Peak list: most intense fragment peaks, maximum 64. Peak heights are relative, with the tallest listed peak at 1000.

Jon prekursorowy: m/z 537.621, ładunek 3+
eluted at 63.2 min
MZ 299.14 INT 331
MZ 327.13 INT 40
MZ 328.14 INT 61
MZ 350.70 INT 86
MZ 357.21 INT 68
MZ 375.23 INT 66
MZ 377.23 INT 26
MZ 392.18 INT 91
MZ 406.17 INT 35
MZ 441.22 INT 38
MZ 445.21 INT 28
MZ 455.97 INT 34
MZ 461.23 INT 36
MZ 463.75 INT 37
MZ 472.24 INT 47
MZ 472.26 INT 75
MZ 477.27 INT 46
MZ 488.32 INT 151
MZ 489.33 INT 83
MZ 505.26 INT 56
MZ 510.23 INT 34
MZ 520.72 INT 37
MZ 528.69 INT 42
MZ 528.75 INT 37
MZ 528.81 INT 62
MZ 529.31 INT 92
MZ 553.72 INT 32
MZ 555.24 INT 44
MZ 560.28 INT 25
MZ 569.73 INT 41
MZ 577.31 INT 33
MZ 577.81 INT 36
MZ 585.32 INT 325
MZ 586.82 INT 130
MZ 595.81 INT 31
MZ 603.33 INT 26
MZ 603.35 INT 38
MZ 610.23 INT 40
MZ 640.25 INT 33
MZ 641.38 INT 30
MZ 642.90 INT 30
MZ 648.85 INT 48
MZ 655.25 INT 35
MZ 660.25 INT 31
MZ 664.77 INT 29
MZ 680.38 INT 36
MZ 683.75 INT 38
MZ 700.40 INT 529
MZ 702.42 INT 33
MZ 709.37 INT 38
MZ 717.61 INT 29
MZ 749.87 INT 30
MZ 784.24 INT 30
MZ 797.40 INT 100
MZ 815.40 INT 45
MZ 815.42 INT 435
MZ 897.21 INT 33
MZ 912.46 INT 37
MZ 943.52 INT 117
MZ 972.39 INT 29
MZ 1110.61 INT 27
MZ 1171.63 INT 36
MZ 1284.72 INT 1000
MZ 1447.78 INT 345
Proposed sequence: YYIDLKDPDLVTR [confident, 99%]
Mods: none
Molecular formula: C74H115N17O23
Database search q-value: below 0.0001
Neutral mass: 1609.841 Da
Fragment matches:
a2	299.14
b2	327.13
y6++	350.70
int DLK	357.21
y3	375.23
int YID	392.18
y8-NH3++	463.75
int DLKD	472.24
y8++	472.26
y4	488.32
y9++	528.81
b4	555.24
y10-H2O++	577.31
y10-NH3++	577.81
y5	603.35
y6	700.40
y7-H2O	797.40
y7	815.42
y8	943.52
y10	1171.63
y11	1284.72
y12	1447.78

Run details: Source organism: Flavobacterium johnsoniae. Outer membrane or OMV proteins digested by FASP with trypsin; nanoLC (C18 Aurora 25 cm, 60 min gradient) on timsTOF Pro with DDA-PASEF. Experimental condition: medium: CYE medium. Peptides were produced with trypsin as the protease. MS/MS acquired on timsTOF Pro.